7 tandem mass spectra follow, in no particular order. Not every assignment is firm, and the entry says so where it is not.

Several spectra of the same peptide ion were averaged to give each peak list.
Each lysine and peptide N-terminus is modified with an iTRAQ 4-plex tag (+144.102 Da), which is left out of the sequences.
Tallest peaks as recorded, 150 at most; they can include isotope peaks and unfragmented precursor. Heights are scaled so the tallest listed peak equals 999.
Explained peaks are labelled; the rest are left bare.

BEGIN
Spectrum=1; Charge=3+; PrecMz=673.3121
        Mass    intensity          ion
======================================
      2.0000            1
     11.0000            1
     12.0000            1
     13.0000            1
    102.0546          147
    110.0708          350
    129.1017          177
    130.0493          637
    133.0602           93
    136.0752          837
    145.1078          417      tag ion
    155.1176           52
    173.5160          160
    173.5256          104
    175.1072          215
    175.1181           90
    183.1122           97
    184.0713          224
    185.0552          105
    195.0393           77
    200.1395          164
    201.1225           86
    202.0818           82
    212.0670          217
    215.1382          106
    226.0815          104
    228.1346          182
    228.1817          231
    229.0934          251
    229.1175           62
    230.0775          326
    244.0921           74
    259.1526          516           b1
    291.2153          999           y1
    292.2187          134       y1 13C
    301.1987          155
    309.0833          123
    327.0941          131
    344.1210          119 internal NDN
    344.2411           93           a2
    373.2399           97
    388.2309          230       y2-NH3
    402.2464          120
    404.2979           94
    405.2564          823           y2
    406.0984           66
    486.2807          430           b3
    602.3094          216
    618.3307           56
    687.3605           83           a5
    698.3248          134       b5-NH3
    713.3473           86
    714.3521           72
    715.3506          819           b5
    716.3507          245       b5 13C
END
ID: NINDNNAGS[Phospho]FDNLNK, probability 80%; NINDDS[Phospho]DDNNKNK, probability 5%
Different peptides fit this precursor.

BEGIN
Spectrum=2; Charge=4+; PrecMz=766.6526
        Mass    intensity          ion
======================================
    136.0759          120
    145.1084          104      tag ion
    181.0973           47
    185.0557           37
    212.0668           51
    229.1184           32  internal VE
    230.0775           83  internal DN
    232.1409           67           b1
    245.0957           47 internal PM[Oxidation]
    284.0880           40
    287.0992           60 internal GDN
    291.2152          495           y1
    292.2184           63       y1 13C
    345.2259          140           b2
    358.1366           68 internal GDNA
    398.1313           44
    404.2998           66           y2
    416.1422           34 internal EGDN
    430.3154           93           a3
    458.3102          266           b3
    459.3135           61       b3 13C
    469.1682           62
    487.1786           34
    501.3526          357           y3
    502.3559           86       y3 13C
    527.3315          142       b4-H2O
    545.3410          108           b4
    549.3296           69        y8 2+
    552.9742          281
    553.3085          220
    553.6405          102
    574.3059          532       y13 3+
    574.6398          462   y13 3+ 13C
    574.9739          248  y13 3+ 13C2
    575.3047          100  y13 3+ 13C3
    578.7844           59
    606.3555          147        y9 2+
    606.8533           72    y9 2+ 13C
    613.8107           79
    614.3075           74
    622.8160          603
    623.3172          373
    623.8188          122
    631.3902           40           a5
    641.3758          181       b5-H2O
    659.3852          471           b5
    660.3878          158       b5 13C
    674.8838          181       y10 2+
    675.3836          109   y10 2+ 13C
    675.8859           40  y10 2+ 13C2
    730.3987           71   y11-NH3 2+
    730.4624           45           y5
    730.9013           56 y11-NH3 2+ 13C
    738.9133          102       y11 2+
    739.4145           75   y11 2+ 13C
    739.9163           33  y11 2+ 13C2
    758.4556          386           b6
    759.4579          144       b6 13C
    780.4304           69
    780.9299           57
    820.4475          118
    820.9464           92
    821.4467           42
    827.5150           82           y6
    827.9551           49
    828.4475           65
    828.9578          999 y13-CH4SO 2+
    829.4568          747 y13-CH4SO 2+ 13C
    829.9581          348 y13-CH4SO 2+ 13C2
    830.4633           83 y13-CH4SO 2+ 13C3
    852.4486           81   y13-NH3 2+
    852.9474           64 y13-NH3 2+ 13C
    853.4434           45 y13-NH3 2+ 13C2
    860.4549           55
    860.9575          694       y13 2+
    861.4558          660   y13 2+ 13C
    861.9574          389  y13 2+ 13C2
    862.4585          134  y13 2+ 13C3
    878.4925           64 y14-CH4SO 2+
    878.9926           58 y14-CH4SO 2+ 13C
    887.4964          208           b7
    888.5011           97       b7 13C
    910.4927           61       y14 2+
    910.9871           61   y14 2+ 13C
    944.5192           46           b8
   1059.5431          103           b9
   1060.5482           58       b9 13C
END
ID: SLLSNVEGDNAVPM[Oxidation]QHNNRPTQPLK, probability 99%

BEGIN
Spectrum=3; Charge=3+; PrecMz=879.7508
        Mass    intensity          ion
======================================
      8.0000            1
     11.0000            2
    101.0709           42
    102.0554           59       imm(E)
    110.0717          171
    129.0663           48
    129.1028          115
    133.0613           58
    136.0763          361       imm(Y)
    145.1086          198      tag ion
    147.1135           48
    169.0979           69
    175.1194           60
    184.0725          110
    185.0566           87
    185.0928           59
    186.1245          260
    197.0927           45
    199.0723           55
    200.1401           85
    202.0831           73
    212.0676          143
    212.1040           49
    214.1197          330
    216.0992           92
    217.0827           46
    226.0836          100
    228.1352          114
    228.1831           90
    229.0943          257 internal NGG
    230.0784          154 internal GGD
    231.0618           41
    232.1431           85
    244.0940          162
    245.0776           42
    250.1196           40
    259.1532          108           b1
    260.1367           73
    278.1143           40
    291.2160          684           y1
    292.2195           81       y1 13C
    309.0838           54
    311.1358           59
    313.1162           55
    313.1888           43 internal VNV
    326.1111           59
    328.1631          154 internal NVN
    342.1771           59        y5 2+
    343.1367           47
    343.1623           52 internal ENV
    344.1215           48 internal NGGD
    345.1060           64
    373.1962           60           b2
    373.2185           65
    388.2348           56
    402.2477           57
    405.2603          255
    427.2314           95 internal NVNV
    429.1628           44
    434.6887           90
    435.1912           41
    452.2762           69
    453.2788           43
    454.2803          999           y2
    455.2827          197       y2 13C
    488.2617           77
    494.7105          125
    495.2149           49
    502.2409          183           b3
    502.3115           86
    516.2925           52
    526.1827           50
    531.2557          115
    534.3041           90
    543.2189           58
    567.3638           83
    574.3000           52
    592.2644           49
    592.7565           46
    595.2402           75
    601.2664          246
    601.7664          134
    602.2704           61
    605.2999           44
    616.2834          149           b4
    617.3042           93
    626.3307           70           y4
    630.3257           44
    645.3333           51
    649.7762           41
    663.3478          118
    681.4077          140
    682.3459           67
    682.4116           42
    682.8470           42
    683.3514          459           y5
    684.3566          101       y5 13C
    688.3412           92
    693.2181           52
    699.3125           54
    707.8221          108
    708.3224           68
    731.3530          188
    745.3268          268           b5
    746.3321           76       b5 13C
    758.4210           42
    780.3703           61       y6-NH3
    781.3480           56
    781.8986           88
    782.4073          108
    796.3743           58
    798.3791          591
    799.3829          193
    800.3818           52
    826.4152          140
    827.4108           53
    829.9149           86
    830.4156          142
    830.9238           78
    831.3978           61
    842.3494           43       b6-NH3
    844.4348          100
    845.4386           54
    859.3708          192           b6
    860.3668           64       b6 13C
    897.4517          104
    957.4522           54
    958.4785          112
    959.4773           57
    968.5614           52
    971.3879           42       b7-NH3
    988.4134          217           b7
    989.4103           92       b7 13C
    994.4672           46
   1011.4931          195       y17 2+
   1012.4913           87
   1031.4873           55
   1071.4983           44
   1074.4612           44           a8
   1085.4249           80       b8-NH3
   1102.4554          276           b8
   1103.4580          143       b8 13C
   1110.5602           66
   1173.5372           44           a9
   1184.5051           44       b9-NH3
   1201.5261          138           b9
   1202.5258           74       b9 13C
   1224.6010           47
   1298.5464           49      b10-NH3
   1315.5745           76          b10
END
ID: NNENENENVNVNVNVNGGDYK, probability 99%

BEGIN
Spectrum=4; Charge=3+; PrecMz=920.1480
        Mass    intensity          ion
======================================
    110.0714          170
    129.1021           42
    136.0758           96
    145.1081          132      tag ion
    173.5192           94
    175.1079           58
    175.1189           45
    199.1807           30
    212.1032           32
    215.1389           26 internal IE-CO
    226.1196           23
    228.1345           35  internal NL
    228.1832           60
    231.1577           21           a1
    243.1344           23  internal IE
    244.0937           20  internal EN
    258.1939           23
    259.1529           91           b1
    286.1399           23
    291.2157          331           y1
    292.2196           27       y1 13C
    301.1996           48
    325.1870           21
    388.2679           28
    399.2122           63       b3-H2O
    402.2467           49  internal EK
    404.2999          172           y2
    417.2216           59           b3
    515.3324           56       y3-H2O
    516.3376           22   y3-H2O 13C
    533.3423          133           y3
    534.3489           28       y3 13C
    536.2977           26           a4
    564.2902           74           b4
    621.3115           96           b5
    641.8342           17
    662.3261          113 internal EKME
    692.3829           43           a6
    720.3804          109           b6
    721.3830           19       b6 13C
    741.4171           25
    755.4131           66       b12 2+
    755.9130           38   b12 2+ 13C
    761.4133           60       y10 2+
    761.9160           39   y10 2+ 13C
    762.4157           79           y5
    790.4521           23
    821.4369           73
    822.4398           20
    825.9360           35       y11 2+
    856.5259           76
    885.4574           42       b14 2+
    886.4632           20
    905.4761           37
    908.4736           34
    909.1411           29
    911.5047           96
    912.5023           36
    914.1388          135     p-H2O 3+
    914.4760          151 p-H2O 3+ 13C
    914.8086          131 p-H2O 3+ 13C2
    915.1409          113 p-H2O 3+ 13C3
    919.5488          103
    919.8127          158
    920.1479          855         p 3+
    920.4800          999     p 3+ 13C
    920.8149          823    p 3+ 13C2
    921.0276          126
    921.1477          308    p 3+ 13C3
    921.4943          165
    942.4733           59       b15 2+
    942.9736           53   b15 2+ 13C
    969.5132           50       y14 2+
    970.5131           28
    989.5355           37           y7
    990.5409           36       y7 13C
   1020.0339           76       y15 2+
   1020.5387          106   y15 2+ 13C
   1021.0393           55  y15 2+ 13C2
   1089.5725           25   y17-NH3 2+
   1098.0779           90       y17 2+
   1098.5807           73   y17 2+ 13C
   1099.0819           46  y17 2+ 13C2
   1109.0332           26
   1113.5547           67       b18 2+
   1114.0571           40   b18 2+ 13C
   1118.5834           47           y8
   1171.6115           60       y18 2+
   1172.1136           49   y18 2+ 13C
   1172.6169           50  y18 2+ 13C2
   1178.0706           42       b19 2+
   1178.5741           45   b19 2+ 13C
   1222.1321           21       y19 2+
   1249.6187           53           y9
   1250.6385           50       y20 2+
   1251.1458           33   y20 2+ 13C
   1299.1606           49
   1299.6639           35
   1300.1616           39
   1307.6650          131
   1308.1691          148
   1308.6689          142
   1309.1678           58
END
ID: NGTFGVTSSIEKMENLNDELK, probability 99%

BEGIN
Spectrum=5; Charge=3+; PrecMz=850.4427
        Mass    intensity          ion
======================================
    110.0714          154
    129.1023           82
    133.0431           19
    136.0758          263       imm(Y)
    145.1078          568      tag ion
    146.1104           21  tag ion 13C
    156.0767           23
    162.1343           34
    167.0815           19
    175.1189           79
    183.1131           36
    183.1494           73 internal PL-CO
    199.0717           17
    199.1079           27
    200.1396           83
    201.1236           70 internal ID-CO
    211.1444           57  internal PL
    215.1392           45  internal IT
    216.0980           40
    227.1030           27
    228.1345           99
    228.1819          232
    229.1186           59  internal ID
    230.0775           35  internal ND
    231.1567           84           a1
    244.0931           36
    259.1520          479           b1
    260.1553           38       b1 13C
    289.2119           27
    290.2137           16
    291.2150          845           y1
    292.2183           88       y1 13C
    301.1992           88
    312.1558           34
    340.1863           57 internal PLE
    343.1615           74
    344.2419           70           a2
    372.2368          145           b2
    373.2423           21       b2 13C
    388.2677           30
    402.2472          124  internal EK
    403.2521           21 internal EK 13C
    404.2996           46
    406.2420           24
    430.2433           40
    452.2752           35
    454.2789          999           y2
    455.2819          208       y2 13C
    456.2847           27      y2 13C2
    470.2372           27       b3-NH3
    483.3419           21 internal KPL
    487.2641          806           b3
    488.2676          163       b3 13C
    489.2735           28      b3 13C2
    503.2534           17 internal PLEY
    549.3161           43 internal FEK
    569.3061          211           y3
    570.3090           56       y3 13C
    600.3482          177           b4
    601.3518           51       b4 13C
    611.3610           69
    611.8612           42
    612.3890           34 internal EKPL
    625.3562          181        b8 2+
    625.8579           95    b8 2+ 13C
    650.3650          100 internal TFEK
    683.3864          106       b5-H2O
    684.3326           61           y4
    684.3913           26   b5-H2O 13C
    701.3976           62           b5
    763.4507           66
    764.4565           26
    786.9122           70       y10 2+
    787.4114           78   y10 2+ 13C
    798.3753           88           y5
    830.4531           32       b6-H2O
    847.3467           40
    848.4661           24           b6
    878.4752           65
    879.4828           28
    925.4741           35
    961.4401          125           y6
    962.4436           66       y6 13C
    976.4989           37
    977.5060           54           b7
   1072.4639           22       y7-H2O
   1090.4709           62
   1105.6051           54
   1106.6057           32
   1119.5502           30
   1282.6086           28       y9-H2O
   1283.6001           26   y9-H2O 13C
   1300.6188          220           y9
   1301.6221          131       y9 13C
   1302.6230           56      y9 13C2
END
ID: NIDITFEKPLEYNDDYK, probability 99%

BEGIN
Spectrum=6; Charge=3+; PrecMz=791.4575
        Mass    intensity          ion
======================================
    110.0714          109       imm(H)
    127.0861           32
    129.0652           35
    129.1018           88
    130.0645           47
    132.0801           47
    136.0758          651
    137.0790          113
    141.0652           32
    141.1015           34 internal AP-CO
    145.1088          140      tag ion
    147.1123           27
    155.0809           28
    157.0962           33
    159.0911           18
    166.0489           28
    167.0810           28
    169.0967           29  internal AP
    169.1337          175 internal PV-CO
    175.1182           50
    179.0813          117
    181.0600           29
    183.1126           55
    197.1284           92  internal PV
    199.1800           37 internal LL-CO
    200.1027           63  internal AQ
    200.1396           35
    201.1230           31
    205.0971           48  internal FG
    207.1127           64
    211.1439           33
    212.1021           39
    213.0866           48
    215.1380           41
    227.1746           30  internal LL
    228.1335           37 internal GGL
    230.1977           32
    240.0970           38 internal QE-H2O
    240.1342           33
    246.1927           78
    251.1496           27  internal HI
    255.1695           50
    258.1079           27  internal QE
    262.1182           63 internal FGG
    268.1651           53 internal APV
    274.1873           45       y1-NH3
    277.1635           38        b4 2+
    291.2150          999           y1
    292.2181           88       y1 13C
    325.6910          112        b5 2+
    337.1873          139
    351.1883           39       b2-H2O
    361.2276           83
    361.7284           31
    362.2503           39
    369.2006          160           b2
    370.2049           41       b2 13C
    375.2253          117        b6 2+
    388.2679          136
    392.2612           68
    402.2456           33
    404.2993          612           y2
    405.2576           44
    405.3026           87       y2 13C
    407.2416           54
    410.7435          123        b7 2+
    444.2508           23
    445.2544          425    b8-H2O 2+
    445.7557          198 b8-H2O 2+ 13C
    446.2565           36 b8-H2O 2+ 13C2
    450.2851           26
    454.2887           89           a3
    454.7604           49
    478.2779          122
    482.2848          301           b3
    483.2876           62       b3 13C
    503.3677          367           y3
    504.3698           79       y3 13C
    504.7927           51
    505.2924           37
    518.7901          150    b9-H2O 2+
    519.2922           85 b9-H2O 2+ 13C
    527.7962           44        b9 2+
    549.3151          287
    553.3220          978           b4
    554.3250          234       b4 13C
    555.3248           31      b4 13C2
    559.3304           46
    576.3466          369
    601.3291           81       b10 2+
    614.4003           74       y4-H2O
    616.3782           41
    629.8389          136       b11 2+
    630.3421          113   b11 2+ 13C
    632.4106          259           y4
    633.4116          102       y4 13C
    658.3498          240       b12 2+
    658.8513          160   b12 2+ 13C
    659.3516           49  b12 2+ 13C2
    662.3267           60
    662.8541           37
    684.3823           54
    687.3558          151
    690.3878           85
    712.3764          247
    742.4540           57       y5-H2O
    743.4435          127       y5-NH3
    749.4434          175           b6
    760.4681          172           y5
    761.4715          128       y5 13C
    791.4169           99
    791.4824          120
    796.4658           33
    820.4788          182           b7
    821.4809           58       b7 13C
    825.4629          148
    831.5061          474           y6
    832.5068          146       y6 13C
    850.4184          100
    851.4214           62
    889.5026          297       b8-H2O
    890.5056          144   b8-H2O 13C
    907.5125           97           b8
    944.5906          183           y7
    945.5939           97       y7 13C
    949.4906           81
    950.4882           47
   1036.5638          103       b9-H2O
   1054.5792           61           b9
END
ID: SHIAPVASFFGGLLAQEVIK, probability 99%

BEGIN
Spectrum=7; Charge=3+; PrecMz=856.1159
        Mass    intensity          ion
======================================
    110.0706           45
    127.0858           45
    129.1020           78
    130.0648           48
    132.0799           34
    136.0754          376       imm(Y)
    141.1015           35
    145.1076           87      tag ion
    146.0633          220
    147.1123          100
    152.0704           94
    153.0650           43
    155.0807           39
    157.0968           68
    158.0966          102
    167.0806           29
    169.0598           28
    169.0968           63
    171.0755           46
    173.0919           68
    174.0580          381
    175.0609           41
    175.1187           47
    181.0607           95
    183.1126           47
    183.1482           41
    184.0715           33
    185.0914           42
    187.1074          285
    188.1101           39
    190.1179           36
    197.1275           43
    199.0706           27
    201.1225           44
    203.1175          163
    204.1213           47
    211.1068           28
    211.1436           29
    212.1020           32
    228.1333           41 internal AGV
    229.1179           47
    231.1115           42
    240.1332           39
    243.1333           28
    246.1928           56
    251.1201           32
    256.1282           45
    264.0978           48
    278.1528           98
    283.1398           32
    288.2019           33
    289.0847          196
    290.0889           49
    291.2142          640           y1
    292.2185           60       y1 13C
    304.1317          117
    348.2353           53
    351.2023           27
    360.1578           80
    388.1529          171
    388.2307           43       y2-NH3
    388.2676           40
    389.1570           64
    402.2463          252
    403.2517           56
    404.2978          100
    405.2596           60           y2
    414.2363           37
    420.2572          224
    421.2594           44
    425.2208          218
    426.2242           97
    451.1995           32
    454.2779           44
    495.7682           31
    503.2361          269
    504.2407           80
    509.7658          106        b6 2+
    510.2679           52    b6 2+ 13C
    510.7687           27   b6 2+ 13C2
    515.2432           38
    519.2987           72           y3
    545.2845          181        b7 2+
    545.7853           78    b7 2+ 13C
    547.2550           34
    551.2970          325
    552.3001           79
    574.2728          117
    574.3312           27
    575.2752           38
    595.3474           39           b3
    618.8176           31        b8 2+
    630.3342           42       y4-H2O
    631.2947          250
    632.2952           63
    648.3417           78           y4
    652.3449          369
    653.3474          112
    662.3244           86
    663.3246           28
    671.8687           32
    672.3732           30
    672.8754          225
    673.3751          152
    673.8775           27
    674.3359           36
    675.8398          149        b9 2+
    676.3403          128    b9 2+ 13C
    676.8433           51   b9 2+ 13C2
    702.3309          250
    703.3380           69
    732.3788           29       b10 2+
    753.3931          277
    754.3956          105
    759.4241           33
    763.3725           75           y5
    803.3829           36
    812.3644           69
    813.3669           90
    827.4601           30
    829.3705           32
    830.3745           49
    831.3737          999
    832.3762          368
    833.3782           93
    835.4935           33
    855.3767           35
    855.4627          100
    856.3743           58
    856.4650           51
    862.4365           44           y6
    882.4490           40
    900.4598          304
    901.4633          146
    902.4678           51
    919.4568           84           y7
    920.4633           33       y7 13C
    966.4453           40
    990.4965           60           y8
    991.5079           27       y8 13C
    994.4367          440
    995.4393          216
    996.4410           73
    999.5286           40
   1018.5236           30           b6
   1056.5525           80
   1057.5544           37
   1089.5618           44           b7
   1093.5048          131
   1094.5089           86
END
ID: RFFPYYAFNILAGVDENNK, probability 99%

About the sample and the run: Species of origin: Plasmodium falciparum. Acquired with HCD fragmentation.